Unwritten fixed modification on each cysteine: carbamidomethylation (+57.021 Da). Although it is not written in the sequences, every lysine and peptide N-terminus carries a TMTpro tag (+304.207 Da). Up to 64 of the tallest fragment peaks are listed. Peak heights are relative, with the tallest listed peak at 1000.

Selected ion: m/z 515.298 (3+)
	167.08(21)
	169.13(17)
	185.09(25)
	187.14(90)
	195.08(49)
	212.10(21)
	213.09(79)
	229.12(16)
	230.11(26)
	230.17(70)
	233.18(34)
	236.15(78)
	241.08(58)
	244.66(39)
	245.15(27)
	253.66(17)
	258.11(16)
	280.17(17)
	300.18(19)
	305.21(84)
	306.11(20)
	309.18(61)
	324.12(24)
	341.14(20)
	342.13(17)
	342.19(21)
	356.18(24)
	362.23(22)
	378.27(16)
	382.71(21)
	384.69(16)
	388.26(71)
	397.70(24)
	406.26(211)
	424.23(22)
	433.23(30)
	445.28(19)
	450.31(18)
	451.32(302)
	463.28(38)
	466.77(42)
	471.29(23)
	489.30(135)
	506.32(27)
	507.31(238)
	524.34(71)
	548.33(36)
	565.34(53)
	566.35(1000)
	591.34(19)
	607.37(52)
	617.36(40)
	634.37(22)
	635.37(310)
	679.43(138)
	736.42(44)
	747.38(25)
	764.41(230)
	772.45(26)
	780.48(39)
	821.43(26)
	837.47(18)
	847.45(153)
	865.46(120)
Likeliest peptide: TTQETIDK
Confidence in the match: secure
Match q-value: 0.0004
From protein: Adipogenesis regulatory factor (ADIRF, Q15847)
Position in protein: 49-56
Taxon: Homo sapiens
Precursor neutral mass: 1542.872 Da
Residues the ladder does not order: none
Fragment annotation: internal-TQ-H2O (212.10) | internal-ID (229.12) | internal-TQ (230.11) | internal-QE (258.11) | tag ion (305.21) | a1 (378.27) | b1 (406.26) | y1 (451.32) | b2-H2O (489.30) | b2 (507.31) | y2-H2O (548.33) | y2 (566.35) | a3 (607.37) | b3-H2O (617.36) | b3 (635.37) | y3 (679.43) | a4 (736.42) | b4-NH3 (747.38) | b4 (764.41) | prec++ (772.45) | y4 (780.48) | a5 (837.47) | b5-H2O (847.45) | b5 (865.46)

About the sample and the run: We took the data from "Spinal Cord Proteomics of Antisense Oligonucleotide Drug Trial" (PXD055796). Taxon: Homo sapiens. Sample details: run type: fraction series; material: spinal cord tissue; extract: high-pH reversed-phase peptide fraction; fraction: 60. Enzyme used for proteolysis: trypsin. The spectra come from Orbitrap Astral, and fragmentation was by HCD.